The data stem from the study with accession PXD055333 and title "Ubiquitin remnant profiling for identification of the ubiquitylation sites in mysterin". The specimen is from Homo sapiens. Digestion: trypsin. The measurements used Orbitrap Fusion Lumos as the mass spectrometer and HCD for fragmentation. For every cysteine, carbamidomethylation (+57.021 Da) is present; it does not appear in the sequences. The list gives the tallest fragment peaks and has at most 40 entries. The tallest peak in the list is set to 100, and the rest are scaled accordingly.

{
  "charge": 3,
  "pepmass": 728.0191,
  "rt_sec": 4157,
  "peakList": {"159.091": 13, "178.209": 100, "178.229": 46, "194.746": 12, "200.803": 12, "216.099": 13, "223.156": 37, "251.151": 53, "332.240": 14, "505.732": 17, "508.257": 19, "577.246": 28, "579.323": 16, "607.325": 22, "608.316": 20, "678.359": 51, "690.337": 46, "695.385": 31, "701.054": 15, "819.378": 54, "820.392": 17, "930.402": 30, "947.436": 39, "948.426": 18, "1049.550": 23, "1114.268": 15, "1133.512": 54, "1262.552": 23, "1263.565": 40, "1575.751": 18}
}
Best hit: HLAGEVAK[+114.0429]EWQELDDAEK (near certain, 99%)
Calculated monoisotopic mass: 2181.0338 Da | Backbone bonds with an ion: 10 of 17 | Taxon: Homo sapiens
Identified fragments: 1133.512 -> y9, 819.378 -> y7, 251.151 -> b2, 678.359 -> b7, 690.337 -> y6, 947.436 -> y8, 223.156 -> a2, 930.402 -> y8-NH3, 577.246 -> y5, 1049.550 -> b9, 1262.552 -> y10, 607.325 -> b6, 508.257 -> b5, 1575.751 -> y12, 159.091 -> imm(W)